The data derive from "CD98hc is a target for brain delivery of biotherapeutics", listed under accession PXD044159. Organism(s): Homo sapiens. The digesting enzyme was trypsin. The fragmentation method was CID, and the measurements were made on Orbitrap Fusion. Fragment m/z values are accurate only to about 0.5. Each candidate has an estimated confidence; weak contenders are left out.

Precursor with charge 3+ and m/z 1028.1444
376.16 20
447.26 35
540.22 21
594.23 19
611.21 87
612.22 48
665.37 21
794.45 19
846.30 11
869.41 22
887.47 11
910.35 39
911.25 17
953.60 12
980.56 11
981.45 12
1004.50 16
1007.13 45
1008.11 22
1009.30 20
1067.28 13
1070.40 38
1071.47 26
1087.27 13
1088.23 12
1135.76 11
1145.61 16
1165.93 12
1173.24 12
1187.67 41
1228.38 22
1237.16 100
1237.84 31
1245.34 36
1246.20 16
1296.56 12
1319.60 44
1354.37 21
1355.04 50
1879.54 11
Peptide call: (+229.16)-FYAP(+15.99)WC(+57.02)PSC(+57.02)QQTDSEWEAFAK(+229.16) (0.60) / (+229.16)-FYAPW(+15.99)C(+57.02)PSC(+57.02)QQTDSEWEAFAK(+229.16) (0.30)
Same sequence; the site is what is uncertain.
Protein's organism: Homo sapiens | Neutral mass: 3081.411 Da
Fragment matches (best match): 376.16 = y1, 447.26 = y2, 540.22 = b2, 594.23 = y3, 611.21 = b3, 665.37 = y4, 794.45 = y5, 910.35 = b5, 911.25 = b5 13C, 980.56 = y6, 1007.13 = y15²⁺, 1070.40 = b6, 1071.47 = b6 13C, 1087.27 = y16²⁺, 1245.34 = b18²⁺, 1354.37 = b20²⁺